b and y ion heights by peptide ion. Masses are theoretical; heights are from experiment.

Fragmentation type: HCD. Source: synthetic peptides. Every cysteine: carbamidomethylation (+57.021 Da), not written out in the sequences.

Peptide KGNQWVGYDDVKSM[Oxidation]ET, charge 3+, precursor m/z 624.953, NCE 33
120.066: 0.721 y1;
186.124: 0.063 b2;
249.108: 0.025 y2;
300.167: 0.114 b3;
307.656: 0.557 b5 2+;
357.190: 0.076 b6 2+;
385.701: 0.051 b7 2+;
396.144: 0.038 y3;
428.225: 0.494 b4;
483.176: 0.063 y4;
611.271: 0.519 y5;
614.305: 1.000 b5;
710.339: 0.266 y6;
713.373: 0.608 b6;
739.357: 0.063 b13 2+;
770.394: 0.886 b7;
812.875: 0.038 b14 2+;
825.366: 0.228 y7;
877.396: 0.063 b15 2+;
933.458: 0.101 b8;
940.393: 0.304 y8;
1048.485: 0.063 b9;
1103.456: 0.025 y9;
1160.478: 0.139 y10;
1163.512: 0.165 b10;
1262.580: 0.051 b11

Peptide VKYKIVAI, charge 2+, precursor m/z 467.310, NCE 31
132.102: 0.860 y1;
203.139: 0.860 y2;
228.171: 0.350 b2;
302.207: 0.070 y3;
316.710: 0.040 b5 2+;
366.244: 0.050 b6 2+;
391.234: 0.210 b3;
401.763: 0.090 b7 2+;
415.292: 0.070 y4;
417.776: 0.590 y7 2+;
519.329: 0.140 b4;
543.386: 0.180 y5;
632.413: 0.440 b5;
706.450: 1.000 y6;
731.481: 0.390 b6;
802.519: 0.450 b7;
834.545: 0.280 y7

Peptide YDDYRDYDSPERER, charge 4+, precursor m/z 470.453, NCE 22
279.098: 0.070 b2;
387.199: 0.190 y6 2+;
394.124: 0.050 b3;
441.541: 0.020 y10 3+;
444.712: 0.040 y7 2+;
495.895: 0.350 y11 3+;
526.244: 0.030 y8 2+;
534.238: 0.500 y12 3+;
553.707: 0.010 b8 2+;
572.580: 1.000 y13 3+;
583.757: 0.020 y9 2+;
828.316: 0.010 b6

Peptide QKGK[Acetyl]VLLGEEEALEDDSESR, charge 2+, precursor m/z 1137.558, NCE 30
175.119: 0.140 y1;
257.161: 0.090 b2;
262.151: 0.250 y2;
314.182: 0.120 b3;
391.194: 0.030 y3;
478.226: 0.560 y4;
484.288: 0.170 b4;
583.356: 0.160 b5;
593.253: 0.460 y5;
696.440: 0.130 b6;
708.279: 0.270 y6;
809.524: 0.190 b7;
837.322: 0.250 y7;
950.406: 0.220 y8;
1021.443: 0.280 y9;
1073.529: 0.110 y19 2+;
1150.486: 0.210 y10;
1279.528: 0.280 y11;
1408.571: 0.150 y12;
1465.593: 1.000 y13;
1578.677: 0.480 y14;
1691.761: 0.390 y15;
1790.829: 0.120 y16

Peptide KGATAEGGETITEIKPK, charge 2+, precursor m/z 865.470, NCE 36
147.113: 0.153 y1;
186.124: 0.031 b2;
244.166: 1.000 y2;
257.161: 0.092 b3;
358.208: 0.051 b4;
372.261: 0.204 y3;
429.246: 0.092 b5;
451.714: 0.051 b10 2+;
485.345: 0.071 y4;
558.288: 0.153 b6;
558.780: 0.051 b12 2+;
614.387: 0.031 y5;
615.310: 0.031 b7;
672.331: 0.051 b8;
715.435: 0.051 y6;
801.374: 0.224 b9;
902.421: 0.276 b10;
1015.505: 0.143 b11;
1116.553: 0.082 b12;
1172.652: 0.071 y11;
1245.596: 0.255 b13;
1301.695: 0.051 y12;
1358.680: 0.133 b14;
1372.732: 0.031 y13;
1473.780: 0.031 y14